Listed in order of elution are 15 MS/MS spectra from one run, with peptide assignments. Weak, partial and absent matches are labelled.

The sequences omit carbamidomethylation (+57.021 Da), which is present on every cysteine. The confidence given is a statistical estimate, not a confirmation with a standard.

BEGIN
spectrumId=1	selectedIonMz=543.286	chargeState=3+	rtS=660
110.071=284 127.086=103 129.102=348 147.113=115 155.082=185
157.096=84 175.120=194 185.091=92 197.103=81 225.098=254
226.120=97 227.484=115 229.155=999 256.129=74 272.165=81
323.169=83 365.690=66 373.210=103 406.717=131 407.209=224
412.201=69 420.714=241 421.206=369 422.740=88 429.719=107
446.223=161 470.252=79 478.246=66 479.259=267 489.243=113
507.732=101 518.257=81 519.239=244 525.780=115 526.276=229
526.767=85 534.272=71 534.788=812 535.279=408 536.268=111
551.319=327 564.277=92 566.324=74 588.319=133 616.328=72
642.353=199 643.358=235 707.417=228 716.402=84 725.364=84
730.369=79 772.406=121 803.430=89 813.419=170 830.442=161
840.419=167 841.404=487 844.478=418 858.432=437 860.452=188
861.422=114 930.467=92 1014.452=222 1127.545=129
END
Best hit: KTTAVLSSDHVNAER, 90%
Ions assigned:
mz,ion
110.071,imm. H
157.096,b3-H2O++
175.120,y1+
489.243,y4+
507.732,y9++
564.277,y10++
588.319,y5+
725.364,y6+
1014.452,y9+
1127.545,y10+

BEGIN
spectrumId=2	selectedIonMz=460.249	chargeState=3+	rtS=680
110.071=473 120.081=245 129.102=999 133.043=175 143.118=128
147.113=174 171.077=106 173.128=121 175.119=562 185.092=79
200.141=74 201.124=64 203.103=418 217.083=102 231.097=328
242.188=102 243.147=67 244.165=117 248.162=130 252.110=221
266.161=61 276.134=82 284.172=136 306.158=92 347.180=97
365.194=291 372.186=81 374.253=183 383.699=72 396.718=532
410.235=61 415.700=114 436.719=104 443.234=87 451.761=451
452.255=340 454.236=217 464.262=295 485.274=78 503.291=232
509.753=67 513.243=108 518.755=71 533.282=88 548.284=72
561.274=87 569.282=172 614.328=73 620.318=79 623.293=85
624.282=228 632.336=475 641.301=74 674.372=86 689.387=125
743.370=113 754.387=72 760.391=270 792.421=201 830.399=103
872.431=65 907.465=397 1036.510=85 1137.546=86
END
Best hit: LKTEFQEEAKR, 99%
Ions assigned:
mz,ion
120.081,imm. F
175.119,y1+
242.188,b2+
243.147,y4-H2O++
365.194,b6-H2O++
372.186,y6-NH3++
374.253,y3+
454.236,y7++
485.274,y4-H2O+
503.291,y4+
509.753,y8-H2O++
518.755,y8++
569.282,y9++
614.328,y5-H2O+
632.336,y5+
743.370,y6-NH3+
760.391,y6+
907.465,y7+
1036.510,y8+
1137.546,y9+
Looks chimeric with: HNIVCLQNDHK, charge 3, m/z 459.89; its peaks: y1+ 147.113, b2+ 252.110, y2+ 284.172, b4+ 464.262, y4+ 513.243, y5+ 641.301, y6+ 754.387

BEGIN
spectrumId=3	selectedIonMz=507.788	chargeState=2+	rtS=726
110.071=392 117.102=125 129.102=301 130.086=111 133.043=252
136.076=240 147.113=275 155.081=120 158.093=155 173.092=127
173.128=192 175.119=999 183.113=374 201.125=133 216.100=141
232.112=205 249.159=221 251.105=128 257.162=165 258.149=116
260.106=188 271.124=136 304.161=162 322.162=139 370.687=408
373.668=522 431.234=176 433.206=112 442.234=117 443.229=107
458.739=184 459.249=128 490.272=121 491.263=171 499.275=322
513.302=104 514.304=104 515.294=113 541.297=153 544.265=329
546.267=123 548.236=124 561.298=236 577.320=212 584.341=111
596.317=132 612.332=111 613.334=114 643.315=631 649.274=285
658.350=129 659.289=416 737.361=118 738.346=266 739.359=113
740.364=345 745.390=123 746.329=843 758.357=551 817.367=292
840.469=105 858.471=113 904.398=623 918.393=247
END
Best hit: RLQEALER, 40%; RLAELQER, 20%
Different peptides fit this precursor.
Ions assigned, taking the likeliest candidate:
mz,ion
158.093,y1-NH3+
175.119,y1+
304.161,y2+
499.275,p-NH3++
745.390,y6+
840.469,b7+
858.471,y7+

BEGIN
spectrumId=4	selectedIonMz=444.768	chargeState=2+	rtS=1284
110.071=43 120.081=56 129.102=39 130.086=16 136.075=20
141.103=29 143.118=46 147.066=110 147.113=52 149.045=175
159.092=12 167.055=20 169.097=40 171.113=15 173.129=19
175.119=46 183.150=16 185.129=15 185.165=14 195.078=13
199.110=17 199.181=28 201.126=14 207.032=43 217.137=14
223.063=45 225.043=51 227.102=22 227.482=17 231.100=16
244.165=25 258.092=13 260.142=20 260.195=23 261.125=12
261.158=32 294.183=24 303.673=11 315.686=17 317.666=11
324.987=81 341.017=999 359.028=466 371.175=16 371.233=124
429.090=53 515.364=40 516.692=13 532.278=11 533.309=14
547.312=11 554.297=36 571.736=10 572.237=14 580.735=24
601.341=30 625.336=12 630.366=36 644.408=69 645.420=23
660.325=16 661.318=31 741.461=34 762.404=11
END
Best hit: FPEVLKR, 90%
Ions assigned:
mz,ion
120.081,imm. F
175.119,y1+
217.137,a2+
371.233,y6++
515.364,y4+
644.408,y5+
741.461,y6+

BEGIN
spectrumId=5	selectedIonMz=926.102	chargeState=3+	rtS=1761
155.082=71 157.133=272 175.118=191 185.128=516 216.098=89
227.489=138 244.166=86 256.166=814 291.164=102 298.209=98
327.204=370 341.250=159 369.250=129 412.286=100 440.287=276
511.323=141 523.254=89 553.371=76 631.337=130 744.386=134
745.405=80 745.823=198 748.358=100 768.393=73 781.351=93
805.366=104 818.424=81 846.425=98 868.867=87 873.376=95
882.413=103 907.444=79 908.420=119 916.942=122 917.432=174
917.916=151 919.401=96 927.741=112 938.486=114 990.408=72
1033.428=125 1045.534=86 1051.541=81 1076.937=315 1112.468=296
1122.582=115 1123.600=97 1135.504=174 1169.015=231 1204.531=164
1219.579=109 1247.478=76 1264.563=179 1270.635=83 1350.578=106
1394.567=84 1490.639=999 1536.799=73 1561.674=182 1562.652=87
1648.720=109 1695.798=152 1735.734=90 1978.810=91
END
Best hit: LAAIALASSENSSAPEECEETSERPK, 99%
Ions assigned:
mz,ion
157.133,a2+
185.128,b2+
244.166,y2+
256.166,b3+
327.204,internal AAIA
369.250,b4+
440.287,b5+
553.371,b6+
745.823,y12++
781.351,y13++
846.425,y7+
1033.428,y18++
1076.937,y19++
1112.468,y20++
1135.504,y9+
1169.015,y21++
1204.531,y22++
1264.563,y10+
1490.639,y12+
1561.674,y13+
1648.720,y14+
1735.734,y15+
1978.810,y17+

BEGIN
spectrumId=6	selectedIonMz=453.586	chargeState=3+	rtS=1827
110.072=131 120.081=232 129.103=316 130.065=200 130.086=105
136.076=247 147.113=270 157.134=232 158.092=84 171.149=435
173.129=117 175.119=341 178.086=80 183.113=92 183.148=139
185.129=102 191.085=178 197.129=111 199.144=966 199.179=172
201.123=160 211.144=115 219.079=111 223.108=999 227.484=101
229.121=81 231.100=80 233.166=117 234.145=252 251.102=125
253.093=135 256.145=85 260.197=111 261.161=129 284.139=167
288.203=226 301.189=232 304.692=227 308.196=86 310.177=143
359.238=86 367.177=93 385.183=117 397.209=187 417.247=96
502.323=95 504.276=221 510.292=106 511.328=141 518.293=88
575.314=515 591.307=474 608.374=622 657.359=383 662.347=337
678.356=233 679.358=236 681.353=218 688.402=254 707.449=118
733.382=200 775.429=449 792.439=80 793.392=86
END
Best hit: KIPWTAASSELR, 90%
Ions assigned:
mz,ion
158.092,y1-NH3+
175.119,y1+
288.203,y2+
417.247,y3+
504.276,y4+
591.307,y5+
662.347,y6+
733.382,y7+

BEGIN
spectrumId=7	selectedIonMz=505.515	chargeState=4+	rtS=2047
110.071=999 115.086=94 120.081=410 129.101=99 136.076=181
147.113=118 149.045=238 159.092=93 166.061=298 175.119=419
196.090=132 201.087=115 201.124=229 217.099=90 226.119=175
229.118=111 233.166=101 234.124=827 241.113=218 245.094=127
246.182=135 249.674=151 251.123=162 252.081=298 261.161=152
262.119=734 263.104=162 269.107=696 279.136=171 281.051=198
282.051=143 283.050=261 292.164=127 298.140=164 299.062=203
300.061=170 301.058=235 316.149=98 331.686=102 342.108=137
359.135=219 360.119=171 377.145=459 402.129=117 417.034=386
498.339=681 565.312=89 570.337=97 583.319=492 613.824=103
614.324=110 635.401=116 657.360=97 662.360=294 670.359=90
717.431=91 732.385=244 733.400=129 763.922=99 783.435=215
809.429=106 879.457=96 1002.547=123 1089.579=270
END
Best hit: MHPQSVLHSGYFHPLLR, 99%
Ions assigned:
mz,ion
110.071,imm. H
120.081,imm. F
136.076,imm. Y
175.119,y1+
241.113,a2+
249.674,y4++
269.107,b2+
498.339,y4+
613.824,y10++
614.324,y10++ 13C
635.401,y5+
662.360,internal PQSVLH
670.359,y11++
1002.547,y8+
1089.579,y9+

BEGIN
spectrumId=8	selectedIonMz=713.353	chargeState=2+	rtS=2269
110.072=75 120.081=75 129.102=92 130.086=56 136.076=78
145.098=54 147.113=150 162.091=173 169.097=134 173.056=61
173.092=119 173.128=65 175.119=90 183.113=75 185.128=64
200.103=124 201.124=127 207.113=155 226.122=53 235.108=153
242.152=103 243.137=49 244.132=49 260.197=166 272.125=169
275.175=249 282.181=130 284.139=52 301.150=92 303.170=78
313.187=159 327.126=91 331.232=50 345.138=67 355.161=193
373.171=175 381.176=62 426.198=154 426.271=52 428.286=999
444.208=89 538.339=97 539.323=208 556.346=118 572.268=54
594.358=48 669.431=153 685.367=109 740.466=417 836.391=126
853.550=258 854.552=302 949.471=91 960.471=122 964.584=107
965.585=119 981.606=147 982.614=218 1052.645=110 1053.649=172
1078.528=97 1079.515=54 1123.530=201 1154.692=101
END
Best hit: SFIEISNNCLTK, 90%
Ions assigned:
mz,ion
120.081,imm. F
129.102,y1-H2O+
130.086,y1-NH3+
147.113,y1+
207.113,a2+
235.108,b2+
836.391,y7+
949.471,y8+
1078.528,y9+

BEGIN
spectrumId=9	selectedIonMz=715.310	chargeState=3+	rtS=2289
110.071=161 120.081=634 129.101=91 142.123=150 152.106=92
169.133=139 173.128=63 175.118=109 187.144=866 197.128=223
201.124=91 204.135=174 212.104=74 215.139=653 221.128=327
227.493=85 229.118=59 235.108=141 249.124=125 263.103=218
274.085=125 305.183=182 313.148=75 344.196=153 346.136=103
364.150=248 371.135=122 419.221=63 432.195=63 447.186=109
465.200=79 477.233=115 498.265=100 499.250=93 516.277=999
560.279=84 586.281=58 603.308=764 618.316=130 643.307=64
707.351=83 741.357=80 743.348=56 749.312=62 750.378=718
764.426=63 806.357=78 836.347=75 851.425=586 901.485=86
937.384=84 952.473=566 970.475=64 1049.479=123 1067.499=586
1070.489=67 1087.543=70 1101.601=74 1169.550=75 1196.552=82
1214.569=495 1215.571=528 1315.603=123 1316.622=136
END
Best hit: (ac)-ACFLGHDGGIHTSAMDCPR, 90%
Ions assigned:
mz,ion
110.071,imm. H
120.081,imm. F
175.118,y1+
274.085,b2+
432.195,y3+
749.312,y6+
836.347,y7+
937.384,y8+
1070.489,b10+

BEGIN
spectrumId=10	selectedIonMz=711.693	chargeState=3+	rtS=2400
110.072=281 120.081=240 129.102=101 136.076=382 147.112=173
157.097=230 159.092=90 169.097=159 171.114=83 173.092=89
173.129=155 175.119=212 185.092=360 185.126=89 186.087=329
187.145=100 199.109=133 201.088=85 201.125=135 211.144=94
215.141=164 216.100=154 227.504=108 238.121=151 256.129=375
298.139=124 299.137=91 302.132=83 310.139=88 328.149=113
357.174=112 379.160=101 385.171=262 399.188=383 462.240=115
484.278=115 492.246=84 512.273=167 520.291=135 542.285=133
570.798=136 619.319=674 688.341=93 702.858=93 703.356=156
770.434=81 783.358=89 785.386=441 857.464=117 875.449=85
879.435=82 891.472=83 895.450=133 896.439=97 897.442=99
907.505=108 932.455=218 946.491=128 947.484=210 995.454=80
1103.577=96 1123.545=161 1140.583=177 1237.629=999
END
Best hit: SPAEPTEALPGPESHLTFPR, 99%
Ions assigned:
mz,ion
110.072,imm. H
120.081,imm. F
157.097,a2+
169.097,internal PA
171.114,internal PT-CO
173.092,internal AE-CO
175.119,y1+
185.092,b2+
187.145,internal LT-CO
199.109,internal PT
201.088,internal AE
211.144,internal LP
215.141,internal LT
238.121,b3-H2O+
256.129,b3+
298.139,internal PAE
310.139,internal EPT-H2O
328.149,internal EPT
385.171,b4+
399.188,internal AEPT
512.273,internal PTEAL
520.291,y4+
542.285,y9++
570.798,y10++
619.319,y11++
702.858,y13-NH3++
703.356,y13-NH3++ 13C
770.434,y6+
783.358,b8+
857.464,y7+
896.439,b9+
897.442,b9+ 13C
1123.545,y10-NH3+
1140.583,y10+
1237.629,y11+
Looks chimeric with: NTYIFPPEPSMK, charge 2, m/z 712.35; its peaks: y1+ 147.112, b2+ 216.100, b3+ 379.160, y4+ 462.240, b4+ 492.246, y7+ 785.386, y8+ 932.455

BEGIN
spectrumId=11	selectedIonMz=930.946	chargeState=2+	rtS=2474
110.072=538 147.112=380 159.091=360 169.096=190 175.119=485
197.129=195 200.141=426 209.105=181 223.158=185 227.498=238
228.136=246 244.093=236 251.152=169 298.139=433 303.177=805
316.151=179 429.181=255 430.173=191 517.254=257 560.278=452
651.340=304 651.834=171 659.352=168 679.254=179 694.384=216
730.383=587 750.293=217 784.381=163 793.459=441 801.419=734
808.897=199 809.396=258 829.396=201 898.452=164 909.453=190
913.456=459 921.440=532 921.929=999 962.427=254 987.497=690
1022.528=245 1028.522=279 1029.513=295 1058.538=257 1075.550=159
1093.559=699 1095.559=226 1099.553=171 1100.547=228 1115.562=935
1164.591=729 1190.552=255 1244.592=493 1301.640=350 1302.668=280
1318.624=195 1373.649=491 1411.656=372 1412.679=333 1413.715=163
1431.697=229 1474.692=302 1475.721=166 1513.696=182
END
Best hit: LSDATEEGAWAAVAADQR, 99%
Ions assigned:
mz,ion
159.091,imm. W
175.119,y1+
298.139,b3-H2O+
303.177,y2+
316.151,b3+
560.278,y5+
659.352,y6+
730.383,y7+
801.419,y8+
921.929,p-H2O++
987.497,y9+
1058.538,y10+
1115.562,y11+
1244.592,y12+
1373.649,y13+
1474.692,y14+

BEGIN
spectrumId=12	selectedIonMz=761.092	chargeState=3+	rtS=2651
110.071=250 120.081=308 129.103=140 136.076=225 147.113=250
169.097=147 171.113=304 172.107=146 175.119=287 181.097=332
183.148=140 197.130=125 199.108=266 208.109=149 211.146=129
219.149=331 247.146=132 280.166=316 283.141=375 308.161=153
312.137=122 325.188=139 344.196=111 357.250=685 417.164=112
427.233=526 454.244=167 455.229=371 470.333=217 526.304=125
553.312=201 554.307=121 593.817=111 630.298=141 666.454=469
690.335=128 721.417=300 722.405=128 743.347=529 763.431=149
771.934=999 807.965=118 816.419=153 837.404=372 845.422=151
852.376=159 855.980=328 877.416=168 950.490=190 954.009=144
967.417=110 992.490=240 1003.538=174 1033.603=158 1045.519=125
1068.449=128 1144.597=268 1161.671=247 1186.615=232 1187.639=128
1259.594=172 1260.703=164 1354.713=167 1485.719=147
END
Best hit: QPVFVPAPGQVQETHPVLPLK, 90%
Ions assigned:
mz,ion
110.071,imm. H
120.081,imm. F
129.103,y1-H2O+
147.113,y1+
169.097,internal PA
183.148,internal LP-CO
197.130,internal PV
208.109,b2-H2O+
211.146,internal LP
219.149,internal VF-CO
247.146,internal VF
283.141,internal PGQ
308.161,b3-NH3+
325.188,b3+
344.196,internal PVF
357.250,y3+
454.244,b4-H2O+
455.229,b4-NH3+
470.333,y4+
553.312,b5-H2O+
666.454,y6+
771.934,y14++
855.980,y16++
954.009,b18-H2O++
1003.538,b10-H2O+
1033.603,y9+
1161.671,y10+

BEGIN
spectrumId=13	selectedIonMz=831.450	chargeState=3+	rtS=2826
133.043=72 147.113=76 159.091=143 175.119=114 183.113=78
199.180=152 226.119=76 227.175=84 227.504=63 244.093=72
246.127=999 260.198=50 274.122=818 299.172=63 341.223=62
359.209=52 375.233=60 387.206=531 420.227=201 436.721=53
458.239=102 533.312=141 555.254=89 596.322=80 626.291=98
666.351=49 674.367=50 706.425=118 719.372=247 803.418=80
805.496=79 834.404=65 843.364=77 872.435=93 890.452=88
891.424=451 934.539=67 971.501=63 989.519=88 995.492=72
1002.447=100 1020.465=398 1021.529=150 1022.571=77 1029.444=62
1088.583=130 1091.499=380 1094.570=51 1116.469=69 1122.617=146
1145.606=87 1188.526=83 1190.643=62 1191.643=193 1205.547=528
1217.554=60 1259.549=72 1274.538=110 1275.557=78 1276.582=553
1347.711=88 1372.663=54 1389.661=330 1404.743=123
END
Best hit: AHLQGPAGASVVGPQTSEVFAITVR, 90%
Ions assigned:
mz,ion
175.119,y1+
375.233,y3+
436.721,b10-H2O++
674.367,y12++
706.425,y6+
803.418,b9+
805.496,y7+
872.435,b10-H2O+
890.452,b10+
934.539,y8+
971.501,b11-H2O+
989.519,b11+
1088.583,b12+
1122.617,y10+
1145.606,b13+
1404.743,y13+
Looks chimeric with: CLLANAEGDGELCIK, charge 2, m/z 831.90; its peaks: y1+ 147.113, y2+ 260.198, b2+ 274.122, b3+ 387.206, y3+ 420.227, y4+ 533.312, y6+ 719.372, y7+ 834.404, y8+ 891.424, y9+ 1020.465, y10+ 1091.499, y11+ 1205.547, y12+ 1276.582, y13+ 1389.661

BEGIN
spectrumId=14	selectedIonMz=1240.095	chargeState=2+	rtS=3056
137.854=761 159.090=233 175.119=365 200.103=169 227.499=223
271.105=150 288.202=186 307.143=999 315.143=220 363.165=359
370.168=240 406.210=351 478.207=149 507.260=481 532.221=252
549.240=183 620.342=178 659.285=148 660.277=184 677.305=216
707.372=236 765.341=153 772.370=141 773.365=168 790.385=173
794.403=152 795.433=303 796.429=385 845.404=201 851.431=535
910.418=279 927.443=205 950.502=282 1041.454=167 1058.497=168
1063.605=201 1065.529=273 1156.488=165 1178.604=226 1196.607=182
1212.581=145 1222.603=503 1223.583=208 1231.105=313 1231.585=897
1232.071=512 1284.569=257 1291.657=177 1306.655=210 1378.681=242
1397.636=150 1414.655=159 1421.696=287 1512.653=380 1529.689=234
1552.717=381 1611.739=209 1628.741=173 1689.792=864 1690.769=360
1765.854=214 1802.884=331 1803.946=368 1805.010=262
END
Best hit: QAYWQIHMDQLDVGSSLTVCK, 99%
Ions assigned:
mz,ion
159.090,imm. W
200.103,b2+
307.143,y2+
315.143,internal WQ
363.165,b3+
406.210,y3+
478.207,internal YWQ
507.260,y4+
532.221,b4-NH3+
549.240,b4+
620.342,y5+
659.285,b5-H2O+
660.277,b5-NH3+
677.305,b5+
707.372,y6+
765.341,b12++
772.370,b6-H2O+
773.365,b6-NH3+
790.385,b6+
794.403,y7+
845.404,y15++
851.431,y8+
910.418,b7-NH3+
927.443,b7+
950.502,y9+
1041.454,b8-NH3+
1058.497,b8+
1065.529,y10+
1156.488,b9-NH3+
1178.604,y11+
1231.105,p-H2O++
1231.585,p-NH3++
1284.569,b10-NH3+
1306.655,y12+
1397.636,b11-NH3+
1414.655,b11+
1421.696,y13+
1512.653,b12-NH3+
1529.689,b12+
1552.717,y14+
1611.739,b13-NH3+
1628.741,b13+
1689.792,y15+
1802.884,y16+

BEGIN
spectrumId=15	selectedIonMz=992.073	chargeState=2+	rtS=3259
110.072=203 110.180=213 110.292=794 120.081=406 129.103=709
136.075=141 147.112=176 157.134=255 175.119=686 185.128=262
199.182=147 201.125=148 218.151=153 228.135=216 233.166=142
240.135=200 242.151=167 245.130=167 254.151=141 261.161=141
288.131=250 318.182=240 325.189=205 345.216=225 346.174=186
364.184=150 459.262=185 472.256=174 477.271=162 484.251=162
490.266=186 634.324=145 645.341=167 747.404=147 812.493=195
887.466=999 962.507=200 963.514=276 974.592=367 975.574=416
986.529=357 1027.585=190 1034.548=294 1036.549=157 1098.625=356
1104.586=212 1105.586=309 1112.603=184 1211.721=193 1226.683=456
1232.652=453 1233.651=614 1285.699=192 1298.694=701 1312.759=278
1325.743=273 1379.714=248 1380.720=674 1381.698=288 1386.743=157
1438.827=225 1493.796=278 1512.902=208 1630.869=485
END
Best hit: GIFVQLVQANTPASLVGLR, 90%
Ions assigned:
mz,ion
120.081,imm. F
175.119,y1+
318.182,b3+
812.493,y8+
1027.585,y10+
1098.625,y11+
1226.683,y12+
1325.743,y13+
1438.827,y14+

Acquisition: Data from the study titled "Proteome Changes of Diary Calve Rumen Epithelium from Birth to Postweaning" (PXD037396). The analysed material came from Bos taurus. Recorded for this sample: strain: Holstein; material: rumen epithelium. The digest was prepared with trypsin. Data were collected with HCD fragmentation on Q Exactive HF.